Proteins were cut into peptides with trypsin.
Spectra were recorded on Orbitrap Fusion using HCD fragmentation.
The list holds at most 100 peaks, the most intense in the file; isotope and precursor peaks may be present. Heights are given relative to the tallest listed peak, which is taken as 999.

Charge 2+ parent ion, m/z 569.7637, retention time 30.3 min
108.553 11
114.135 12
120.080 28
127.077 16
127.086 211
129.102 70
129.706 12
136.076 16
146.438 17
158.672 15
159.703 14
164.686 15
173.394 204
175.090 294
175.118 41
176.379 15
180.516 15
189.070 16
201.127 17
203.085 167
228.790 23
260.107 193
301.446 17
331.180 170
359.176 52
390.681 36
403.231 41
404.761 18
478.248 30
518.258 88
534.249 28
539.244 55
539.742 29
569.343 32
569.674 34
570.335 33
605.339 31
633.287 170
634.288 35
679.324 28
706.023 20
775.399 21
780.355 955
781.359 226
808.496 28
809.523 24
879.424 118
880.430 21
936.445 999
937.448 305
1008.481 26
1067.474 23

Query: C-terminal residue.
Arginine (R)

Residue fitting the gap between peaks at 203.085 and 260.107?
The gap is 57.022, which matches glycine (G), residue mass 57.021.

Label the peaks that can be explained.
175.118 is y1, 403.231 is y3, 518.258 is y4, 633.287 is y5, 780.355 is y6, 390.681 is y6++, 879.424 is y7, 936.445 is y8, 534.249 is y9++, 203.085 is b2, 260.107 is b3, 359.176 is b4, 175.090 is a2, 331.180 is a4, 189.070 is internal MG, 120.080 is immonium F, 634.288 is y5 iso1, 781.359 is y6 iso1, 880.430 is y7 iso1, 937.448 is y8 iso1

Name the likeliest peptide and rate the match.
- AMGVFDDVER - 0.99

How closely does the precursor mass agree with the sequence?
The calculated m/z comes out at 569.7635, for an error of +0.3 ppm.

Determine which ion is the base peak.
The peak at m/z 936.445 is assigned to y8, which represents the last 8 residues (GVFDDVER), charge 1+.